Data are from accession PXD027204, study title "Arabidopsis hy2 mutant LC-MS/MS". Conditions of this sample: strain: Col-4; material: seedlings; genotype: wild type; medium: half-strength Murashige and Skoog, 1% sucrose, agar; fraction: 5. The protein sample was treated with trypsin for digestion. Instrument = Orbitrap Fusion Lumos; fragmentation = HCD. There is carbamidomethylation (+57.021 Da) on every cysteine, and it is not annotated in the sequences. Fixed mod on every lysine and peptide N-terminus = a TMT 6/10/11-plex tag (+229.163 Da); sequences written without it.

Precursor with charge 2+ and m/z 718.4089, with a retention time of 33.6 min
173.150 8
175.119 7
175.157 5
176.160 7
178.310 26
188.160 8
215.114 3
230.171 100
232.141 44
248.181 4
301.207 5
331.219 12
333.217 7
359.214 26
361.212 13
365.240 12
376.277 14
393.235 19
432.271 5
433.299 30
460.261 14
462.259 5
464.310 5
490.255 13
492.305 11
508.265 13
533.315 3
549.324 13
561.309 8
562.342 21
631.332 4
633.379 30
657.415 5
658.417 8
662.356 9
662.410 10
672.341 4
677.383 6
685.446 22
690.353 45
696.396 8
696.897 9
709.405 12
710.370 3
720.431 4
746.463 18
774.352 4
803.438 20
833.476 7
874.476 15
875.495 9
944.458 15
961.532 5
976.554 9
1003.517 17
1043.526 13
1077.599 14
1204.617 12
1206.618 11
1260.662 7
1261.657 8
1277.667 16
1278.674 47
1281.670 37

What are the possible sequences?
ETTEIAEGK (0.99)

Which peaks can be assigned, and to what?
376.277 = y1 | 433.299 = y2 | 562.342 = y3 | 633.379 = y4 | 746.463 = y5 | 976.554 = y7 | 1077.599 = y8 | 359.214 = b1 | 460.261 = b2 | 561.309 = b3 | 690.353 = b4 | 803.438 = b5 | 874.476 = b6 | 1003.517 = b7 | 672.341 = b4-H2O | 331.219 = a1 | 432.271 = a2 | 533.315 = a3 | 662.356 = a4 | 709.405 = precursor-H2O^2+ | 230.171 = cleaved tag

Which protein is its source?
Sedoheptulose-1,7-bisphosphatase, chloroplastic (At3g55800, P46283), residues 251 to 259 (other genes whose proteins hold it: 1).